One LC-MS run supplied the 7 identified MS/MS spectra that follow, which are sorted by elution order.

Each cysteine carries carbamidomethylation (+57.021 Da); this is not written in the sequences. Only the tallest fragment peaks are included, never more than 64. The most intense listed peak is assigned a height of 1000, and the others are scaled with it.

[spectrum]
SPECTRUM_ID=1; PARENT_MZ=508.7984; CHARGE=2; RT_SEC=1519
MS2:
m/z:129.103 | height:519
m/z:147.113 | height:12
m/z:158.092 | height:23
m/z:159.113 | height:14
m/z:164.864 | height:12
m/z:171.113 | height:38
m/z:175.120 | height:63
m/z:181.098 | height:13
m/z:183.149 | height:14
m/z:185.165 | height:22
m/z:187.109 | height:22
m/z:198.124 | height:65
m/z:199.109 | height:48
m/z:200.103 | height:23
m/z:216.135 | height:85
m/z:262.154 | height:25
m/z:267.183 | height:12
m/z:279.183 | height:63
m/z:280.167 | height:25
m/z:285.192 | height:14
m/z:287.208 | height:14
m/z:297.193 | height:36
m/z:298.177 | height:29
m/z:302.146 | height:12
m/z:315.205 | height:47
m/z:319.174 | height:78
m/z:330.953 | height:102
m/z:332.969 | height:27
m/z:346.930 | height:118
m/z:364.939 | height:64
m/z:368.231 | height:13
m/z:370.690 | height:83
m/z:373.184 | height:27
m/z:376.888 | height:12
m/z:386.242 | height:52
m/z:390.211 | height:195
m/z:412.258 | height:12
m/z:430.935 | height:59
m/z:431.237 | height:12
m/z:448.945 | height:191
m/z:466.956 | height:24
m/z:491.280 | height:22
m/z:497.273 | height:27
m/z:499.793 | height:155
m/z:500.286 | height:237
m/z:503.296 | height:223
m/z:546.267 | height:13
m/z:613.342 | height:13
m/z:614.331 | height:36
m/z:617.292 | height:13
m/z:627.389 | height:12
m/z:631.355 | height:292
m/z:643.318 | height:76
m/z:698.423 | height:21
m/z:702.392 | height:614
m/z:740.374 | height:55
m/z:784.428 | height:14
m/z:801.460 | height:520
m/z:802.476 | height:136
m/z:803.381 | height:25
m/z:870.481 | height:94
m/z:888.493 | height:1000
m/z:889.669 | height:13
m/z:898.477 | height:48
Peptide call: KSVAQLAGSR
Confidence: 99%
Formula: C42H77N15O14
Monoisotopic mass: 1015.5774 Da
Protein: Pleckstrin homology domain-containing family O member 1 (PLEKHO1, Q53GL0)
Neutral mass: 1015.582 Da
Residues whose order the peaks leave open: none
Assigned peaks:
ion	m/z
y1	175.12
y2	262.15
y3	319.17
y4	390.21
y5	503.30
y6	631.36
y7	702.39
y8	801.46
y9	888.49
b2	216.14
b3	315.21
b4	386.24
b6	627.39
b7	698.42
y1-NH3	158.09
y3-NH3	302.15
y4-NH3	373.18
y6-H2O	613.34
y6-NH3	614.33
y8-NH3	784.43
y9-H2O	870.48
b2-H2O	198.12
b2-NH3	199.11
b3-H2O	297.19
b3-NH3	298.18
b4-H2O	368.23
b5-NH3	497.27
a3	287.21
precursor-H2O^2	499.79
precursor-NH3^2	500.29
int SV-CO	159.11
int VA	171.11
int SV	187.11
int AQ	200.10
int VAQL	412.26

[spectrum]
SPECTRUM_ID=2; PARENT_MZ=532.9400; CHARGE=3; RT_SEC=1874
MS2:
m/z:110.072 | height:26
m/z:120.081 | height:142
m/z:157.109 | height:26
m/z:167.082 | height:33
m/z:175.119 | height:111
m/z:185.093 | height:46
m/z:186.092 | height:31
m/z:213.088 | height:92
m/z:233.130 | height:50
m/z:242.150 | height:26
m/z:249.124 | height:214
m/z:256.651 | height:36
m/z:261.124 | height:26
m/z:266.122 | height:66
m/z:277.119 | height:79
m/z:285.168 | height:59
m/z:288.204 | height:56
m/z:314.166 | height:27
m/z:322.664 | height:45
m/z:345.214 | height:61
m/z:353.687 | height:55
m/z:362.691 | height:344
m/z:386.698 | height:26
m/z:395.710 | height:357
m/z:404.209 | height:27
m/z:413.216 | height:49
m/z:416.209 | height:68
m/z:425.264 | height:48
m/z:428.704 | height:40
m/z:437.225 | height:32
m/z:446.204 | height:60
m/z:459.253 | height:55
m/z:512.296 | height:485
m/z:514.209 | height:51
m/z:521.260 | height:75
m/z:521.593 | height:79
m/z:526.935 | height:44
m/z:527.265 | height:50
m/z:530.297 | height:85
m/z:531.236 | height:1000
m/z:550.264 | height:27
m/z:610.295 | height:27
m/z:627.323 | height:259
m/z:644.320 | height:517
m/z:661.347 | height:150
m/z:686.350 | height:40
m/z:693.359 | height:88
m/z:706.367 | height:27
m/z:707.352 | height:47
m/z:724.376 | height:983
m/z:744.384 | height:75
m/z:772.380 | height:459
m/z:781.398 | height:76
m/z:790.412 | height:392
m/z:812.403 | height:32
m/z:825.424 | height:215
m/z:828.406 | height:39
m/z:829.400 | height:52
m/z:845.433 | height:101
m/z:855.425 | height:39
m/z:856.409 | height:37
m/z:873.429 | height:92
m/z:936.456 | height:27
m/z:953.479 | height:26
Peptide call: RQMDLQTPDSHLR
Confidence: 99%
Formula: C65H109N23O22S
Monoisotopic mass: 1595.7838 Da
Protein: Pleckstrin homology domain-containing family O member 1 (PLEKHO1, Q53GL0)
Neutral mass: 1595.798 Da
Residues whose order the peaks leave open: R1-Q2
Assigned peaks:
ion	m/z
y1	175.12
y2	288.20
y3	425.26
y4	512.30
y4^2	256.65
y5	627.32
y5^2	314.17
y6	724.38
y6^2	362.69
y7	825.42
y7^2	413.22
y8	953.48
b2	285.17
b3	416.21
b4	531.24
b4^2	266.12
b5	644.32
b5^2	322.66
b6	772.38
b6^2	386.70
b7	873.43
y1-H2O	157.11
y5-NH3	610.30
y6-H2O	706.37
y6-NH3	707.35
y6-H2O^2	353.69
y7-H2O^2	404.21
y8-NH3	936.46
b4-NH3	514.21
b7-H2O	855.43
b7-NH3	856.41
b7-NH3^2	428.70
a6	744.38
a7	845.43
precursor-H2O^3	526.94
precursor-NH3^3	527.27
int PD-CO	185.09
int PD	213.09
int LQ	242.15
int PDSHL	550.26
imm(H)	110.07

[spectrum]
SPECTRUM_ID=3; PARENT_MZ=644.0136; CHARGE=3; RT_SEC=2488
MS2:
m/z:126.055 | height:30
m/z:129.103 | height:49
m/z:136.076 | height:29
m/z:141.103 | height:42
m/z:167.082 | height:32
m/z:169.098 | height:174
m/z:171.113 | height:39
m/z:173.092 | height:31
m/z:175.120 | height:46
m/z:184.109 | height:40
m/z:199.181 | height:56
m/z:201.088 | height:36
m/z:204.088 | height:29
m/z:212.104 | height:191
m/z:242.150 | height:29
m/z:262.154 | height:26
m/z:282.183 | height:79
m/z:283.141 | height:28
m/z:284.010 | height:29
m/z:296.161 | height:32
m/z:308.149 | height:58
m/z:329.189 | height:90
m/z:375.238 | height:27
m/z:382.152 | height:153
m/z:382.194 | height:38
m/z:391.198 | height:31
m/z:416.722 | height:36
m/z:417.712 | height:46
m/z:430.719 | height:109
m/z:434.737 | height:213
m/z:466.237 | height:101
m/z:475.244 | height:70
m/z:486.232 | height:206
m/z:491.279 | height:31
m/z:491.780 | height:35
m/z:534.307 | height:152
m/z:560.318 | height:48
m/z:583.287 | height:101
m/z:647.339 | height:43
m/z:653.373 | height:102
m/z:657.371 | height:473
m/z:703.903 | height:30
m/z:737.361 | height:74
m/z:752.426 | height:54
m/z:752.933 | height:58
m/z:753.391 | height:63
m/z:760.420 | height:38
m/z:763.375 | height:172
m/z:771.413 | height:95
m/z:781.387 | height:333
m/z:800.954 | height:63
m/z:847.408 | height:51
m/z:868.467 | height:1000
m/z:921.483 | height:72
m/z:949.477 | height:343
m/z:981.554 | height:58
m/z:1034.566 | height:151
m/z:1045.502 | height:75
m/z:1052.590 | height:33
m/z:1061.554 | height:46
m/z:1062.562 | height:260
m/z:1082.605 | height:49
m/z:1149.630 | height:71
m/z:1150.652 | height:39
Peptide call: RAEEPPTPALPNPGQLSR
Confidence: 99%
Formula: C83H136N26O27
Monoisotopic mass: 1929.0068 Da
Protein: Pleckstrin homology domain-containing family O member 1 (PLEKHO1, Q53GL0)
Neutral mass: 1929.019 Da
Residues whose order the peaks leave open: R1-E4, P6-T7, G14-Q15
Assigned peaks:
ion	m/z
y1	175.12
y2	262.15
y3	375.24
y5	560.32
y6	657.37
y6^2	329.19
y7	771.41
y8	868.47
y8^2	434.74
y9	981.55
y9^2	491.28
y10	1052.59
b4	486.23
b5	583.29
b7	781.39
b7^2	391.20
b9	949.48
b9^2	475.24
b10	1062.56
b5-H2O^2	283.14
b7-H2O	763.38
b7-H2O^2	382.19
b8-H2O^2	430.72
b9-H2O^2	466.24
a7	753.39
a9	921.48
a10	1034.57
int PA-CO	141.10
int PA	169.10
int AE-CO	173.09
int PN-CO	184.11
int AE	201.09
int PN	212.10
int QL	242.15
int PAL	282.18
int PPT	296.16
y9^2 M+1	491.78

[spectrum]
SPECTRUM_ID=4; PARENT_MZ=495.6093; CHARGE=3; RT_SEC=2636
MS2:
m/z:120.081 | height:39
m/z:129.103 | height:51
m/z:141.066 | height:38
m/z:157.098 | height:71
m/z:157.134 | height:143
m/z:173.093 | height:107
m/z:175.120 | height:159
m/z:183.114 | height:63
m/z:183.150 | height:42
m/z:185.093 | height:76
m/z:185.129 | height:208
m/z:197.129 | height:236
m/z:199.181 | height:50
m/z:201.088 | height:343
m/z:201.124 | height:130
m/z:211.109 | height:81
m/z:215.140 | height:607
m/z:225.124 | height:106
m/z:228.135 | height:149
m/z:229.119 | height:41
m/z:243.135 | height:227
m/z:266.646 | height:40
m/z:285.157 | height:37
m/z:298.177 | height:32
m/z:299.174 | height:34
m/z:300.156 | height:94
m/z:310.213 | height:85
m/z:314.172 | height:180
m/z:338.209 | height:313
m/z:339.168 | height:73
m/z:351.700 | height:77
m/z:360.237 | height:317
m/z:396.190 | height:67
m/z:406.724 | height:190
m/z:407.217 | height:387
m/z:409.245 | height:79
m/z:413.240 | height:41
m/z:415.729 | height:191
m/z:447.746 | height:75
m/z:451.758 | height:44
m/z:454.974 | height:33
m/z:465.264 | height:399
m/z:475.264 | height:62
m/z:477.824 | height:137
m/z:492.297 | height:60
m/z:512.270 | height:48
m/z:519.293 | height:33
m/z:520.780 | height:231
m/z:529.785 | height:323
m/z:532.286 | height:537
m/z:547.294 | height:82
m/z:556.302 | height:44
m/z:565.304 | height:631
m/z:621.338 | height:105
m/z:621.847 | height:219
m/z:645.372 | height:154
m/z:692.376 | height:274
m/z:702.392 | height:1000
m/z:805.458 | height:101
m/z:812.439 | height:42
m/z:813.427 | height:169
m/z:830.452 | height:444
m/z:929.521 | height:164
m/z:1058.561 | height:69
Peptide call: ELLAEVQGLGDGKR
Confidence: 99%
Formula: C63H109N19O22
Monoisotopic mass: 1483.7995 Da
Protein: Pleckstrin homology domain-containing family O member 1 (PLEKHO1, Q53GL0)
Neutral mass: 1483.806 Da
Residues whose order the peaks leave open: E1-L2, G12-K13
Assigned peaks:
ion	m/z
y1	175.12
y3	360.24
y4	475.26
y5	532.29
y5^2	266.65
y6	645.37
y7	702.39
y7^2	351.70
y8	830.45
y8^2	415.73
y9	929.52
y9^2	465.26
y10	1058.56
y10^2	529.79
y11^2	565.30
y12^2	621.85
b2	243.14
b5	556.30
y8-H2O	812.44
y8-NH3	813.43
y8-H2O^2	406.72
y8-NH3^2	407.22
y10-H2O^2	520.78
b2-H2O	225.12
b3-H2O	338.21
b4-H2O	409.25
a2	215.14
int LA-CO	157.13
int AE-CO	173.09
int LA	185.13
int AE	201.09
int EV-CO	201.12
int EV-H2O	211.11
int VQ	228.14
int EV	229.12
int VQG	285.16
int QGL	299.17
int AEV	300.16
int LAE	314.17
int LAEV	413.24

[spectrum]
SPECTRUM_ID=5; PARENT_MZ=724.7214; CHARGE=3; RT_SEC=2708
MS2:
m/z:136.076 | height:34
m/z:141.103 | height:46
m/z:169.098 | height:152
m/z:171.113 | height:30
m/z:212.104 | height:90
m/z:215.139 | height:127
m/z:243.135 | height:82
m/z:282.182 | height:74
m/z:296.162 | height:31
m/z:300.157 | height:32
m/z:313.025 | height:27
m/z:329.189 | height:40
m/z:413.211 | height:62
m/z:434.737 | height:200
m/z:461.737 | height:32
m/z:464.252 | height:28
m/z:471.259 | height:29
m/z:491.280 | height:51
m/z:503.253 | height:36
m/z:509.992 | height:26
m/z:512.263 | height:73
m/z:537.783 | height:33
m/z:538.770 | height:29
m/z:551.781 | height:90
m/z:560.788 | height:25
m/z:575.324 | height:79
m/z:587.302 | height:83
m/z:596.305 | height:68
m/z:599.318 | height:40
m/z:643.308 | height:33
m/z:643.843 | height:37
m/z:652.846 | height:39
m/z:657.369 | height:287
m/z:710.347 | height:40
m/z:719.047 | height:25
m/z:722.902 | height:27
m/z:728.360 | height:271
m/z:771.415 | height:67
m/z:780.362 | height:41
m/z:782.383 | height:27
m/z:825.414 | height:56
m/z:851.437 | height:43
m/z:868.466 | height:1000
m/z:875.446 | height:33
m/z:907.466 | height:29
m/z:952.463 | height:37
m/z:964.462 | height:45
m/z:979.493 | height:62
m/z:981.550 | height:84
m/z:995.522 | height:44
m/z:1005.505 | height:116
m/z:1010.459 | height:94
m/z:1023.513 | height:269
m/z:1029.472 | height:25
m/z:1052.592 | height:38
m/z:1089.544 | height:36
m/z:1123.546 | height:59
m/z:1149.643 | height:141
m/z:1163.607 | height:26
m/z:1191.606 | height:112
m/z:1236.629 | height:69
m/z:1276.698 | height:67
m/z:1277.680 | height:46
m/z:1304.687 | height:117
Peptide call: Q[Deamidated]LRAEEPPTPALPNPGQLSR
Confidence: 99%
Formula: C94H154N28O31
Monoisotopic mass: 2171.1335 Da
Protein: Pleckstrin homology domain-containing family O member 1 (PLEKHO1, Q53GL0)
Neutral mass: 2171.142 Da
Residues whose order the peaks leave open: Q1-L2, R3-E5, P15-R20
Assigned peaks:
ion	m/z
y6	657.37
y6^2	329.19
y7	771.42
y8	868.47
y8^2	434.74
y9	981.55
y9^2	491.28
y10	1052.59
y11	1149.64
y11^2	575.32
y14^2	722.90
b2	243.14
b5	599.32
b6	728.36
b7	825.41
b7^2	413.21
b8^2	461.74
b9	1023.51
b9^2	512.26
b10^2	560.79
b11	1191.61
b11^2	596.31
b12	1304.69
b12^2	652.85
y8-NH3	851.44
b6-H2O	710.35
b9-H2O	1005.51
b9-H2O^2	503.25
b10-H2O^2	551.78
b11-H2O^2	587.30
b12-H2O^2	643.84
a2	215.14
a9	995.52
a11	1163.61
a12	1276.70
precursor-NH3^3	719.05
int PA-CO	141.10
int PA	169.10
int PN	212.10
int PAL	282.18
int PPT	296.16
int PPTPA	464.25

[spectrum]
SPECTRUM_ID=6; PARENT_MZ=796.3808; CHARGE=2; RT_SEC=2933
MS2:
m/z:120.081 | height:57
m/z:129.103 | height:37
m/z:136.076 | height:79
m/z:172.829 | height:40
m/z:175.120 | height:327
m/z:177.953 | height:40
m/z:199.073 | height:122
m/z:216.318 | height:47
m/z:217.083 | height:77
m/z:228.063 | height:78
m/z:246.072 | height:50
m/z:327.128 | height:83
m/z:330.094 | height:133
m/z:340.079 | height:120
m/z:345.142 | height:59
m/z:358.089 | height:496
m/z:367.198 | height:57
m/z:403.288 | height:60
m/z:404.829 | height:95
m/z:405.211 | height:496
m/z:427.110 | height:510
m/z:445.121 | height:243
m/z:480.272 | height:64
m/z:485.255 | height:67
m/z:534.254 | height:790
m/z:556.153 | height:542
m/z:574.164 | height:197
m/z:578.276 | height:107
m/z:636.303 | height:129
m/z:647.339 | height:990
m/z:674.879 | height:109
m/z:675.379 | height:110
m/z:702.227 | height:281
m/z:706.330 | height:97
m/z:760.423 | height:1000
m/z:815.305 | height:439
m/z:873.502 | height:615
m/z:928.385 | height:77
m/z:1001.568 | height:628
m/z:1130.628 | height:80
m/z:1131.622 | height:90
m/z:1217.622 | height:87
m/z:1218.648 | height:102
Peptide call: [Carbamyl]-DSESEQLLLETER
Confidence: 99%
Formula: C64H106N18O29
Monoisotopic mass: 1590.7373 Da
Protein: Pleckstrin homology domain-containing family O member 1 (PLEKHO1, Q53GL0)
Neutral mass: 1590.747 Da
Residues whose order the peaks leave open: D1-S2, E3-E5, T11-E12
Assigned peaks:
ion	m/z
y1	175.12
y3	405.21
y4	534.25
y5	647.34
y6	760.42
y7	873.50
y8	1001.57
b2	246.07
b2-H2O	228.06
b6-NH3	702.23
b7-NH3	815.31
b8-NH3	928.39
int SE-H2O	199.07
int SE	217.08
int SEQ	345.14

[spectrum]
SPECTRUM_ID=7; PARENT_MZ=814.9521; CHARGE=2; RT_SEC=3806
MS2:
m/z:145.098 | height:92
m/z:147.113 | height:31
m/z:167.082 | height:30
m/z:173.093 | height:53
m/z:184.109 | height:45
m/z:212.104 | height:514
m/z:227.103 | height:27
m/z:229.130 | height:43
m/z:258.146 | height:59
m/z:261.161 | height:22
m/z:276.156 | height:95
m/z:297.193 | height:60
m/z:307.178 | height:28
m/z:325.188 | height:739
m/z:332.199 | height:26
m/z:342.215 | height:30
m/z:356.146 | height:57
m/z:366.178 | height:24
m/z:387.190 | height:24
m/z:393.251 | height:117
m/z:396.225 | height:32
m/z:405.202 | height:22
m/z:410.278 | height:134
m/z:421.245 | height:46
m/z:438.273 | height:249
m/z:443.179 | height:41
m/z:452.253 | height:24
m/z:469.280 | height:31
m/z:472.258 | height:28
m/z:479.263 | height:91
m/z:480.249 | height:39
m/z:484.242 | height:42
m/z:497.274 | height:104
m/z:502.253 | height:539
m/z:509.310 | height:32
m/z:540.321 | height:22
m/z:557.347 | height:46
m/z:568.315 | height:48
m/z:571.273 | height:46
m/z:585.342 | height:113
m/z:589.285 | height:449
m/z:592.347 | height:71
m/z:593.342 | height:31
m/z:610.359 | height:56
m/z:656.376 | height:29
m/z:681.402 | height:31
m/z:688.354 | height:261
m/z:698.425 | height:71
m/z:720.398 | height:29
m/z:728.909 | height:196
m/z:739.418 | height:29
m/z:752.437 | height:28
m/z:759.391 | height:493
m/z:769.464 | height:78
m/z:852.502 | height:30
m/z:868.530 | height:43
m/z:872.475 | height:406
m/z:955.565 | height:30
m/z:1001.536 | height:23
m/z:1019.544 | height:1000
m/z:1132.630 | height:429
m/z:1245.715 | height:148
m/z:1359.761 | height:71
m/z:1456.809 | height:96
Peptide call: TAPNLIFLAVSPEEK
Confidence: 99%
Formula: C75H121N17O23
Monoisotopic mass: 1627.8821 Da
Protein: Pleckstrin homology domain-containing family O member 1 (PLEKHO1, Q53GL0)
Neutral mass: 1627.890 Da
Residues whose order the peaks leave open: T1-A2
Assigned peaks:
ion	m/z
y1	147.11
y2	276.16
y3	405.20
y4	502.25
y5	589.29
y6	688.35
y7	759.39
y8	872.48
y9	1019.54
y10	1132.63
y11	1245.72
y12	1359.76
y13	1456.81
y13^2	728.91
b2	173.09
b5	497.27
b6	610.36
y2-H2O	258.15
y3-H2O	387.19
y4-H2O	484.24
y5-H2O	571.27
y9-H2O	1001.54
y13-NH3^2	720.40
b4-H2O	366.18
b5-H2O	479.26
b5-NH3	480.25
b6-H2O	592.35
b7-H2O	739.42
b8-H2O	852.50
a2	145.10
a5	469.28
int PN-CO	184.11
int PN	212.10
int PE	227.10
int IF	261.16
int PNL	325.19
int FLA	332.20
int PEE	356.15
int APNL	396.23
int PNLI	438.27
int SPEE	443.18
int PNLIF	585.34
int PNLIFL	698.43

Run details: The sample under study is from Homo sapiens. Dissociation method: HCD.